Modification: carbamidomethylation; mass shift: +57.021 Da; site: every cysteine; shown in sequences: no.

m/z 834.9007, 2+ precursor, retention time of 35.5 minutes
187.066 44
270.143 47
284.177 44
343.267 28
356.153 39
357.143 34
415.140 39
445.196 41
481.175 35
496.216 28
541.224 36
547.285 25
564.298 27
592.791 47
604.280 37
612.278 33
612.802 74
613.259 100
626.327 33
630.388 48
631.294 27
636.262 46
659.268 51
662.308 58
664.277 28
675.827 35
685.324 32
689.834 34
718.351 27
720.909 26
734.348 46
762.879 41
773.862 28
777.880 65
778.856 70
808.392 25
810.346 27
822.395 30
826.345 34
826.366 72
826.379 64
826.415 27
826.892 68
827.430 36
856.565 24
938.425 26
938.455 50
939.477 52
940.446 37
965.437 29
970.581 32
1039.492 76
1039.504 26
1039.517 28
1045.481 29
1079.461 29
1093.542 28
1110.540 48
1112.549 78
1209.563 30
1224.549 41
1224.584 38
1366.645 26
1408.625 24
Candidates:
1. NSTAANATIYAFCHK (99%)
Modified residues: only the fixed ones; Precursor mass error: +8.5 ppm; Explained intensity: 33%; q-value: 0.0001; Protein: GTP-binding protein (NEF87_000831, A0ABY6HM06); Position in protein: 245-259; Protein's organism: Candidatus Lokiarchaeum; Residues whose order the peaks leave open: I9-Y10, A11-C13, H14-K15
Labelled peaks:
187.066 44 ?
270.143 47 ?
284.177 44 y2
343.267 28 ?
356.153 39 b4-H2O
357.143 34 b4-NH3
415.140 39 ?
445.196 41 b5
481.175 35 ?
496.216 28 ?
541.224 36 ?
547.285 25 ?
564.298 27 ?
592.791 47 ?
604.280 37 y10-NH3++
612.278 33 b7-H2O
612.802 74 y10++
613.259 100 b7-NH3
626.327 33 ?
630.388 48 ?
631.294 27 ?
636.262 46 ?
659.268 51 ?
662.308 58 y5
664.277 28 ?
675.827 35 ?
685.324 32 ?
689.834 34 ?
718.351 27 ?
720.909 26 ?
734.348 46 y13++
762.879 41 ?
773.862 28 ?
777.880 65 y14++
778.856 70 ?
808.392 25 ?
810.346 27 ?
822.395 30 ?
826.345 34 ?
826.366 72 ?
826.379 64 p-NH3++
826.415 27 b9-H2O
826.892 68 ?
827.430 36 ?
856.565 24 ?
938.425 26 ?
938.455 50 y7
939.477 52 ?
940.446 37 ?
965.437 29 ?
970.581 32 ?
1039.492 76 ?
1039.504 26 y8
1039.517 28 ?
1045.481 29 ?
1079.461 29 ?
1093.542 28 ?
1110.540 48 y9
1112.549 78 ?
1209.563 30 ?
1224.549 41 ?
1224.584 38 y10
1366.645 26 y12
1408.625 24 ?

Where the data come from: Sample species: Candidatus Lokiarchaeum ossiferum. The sample: material: formaldehyde-crosslinked cell lysate; treatment: anti-Lokiactin antibody pull-down; extract: immunoprecipitation, on-bead digest. Peptides were generated by digestion with trypsin. The instrument used was timsTOF HT.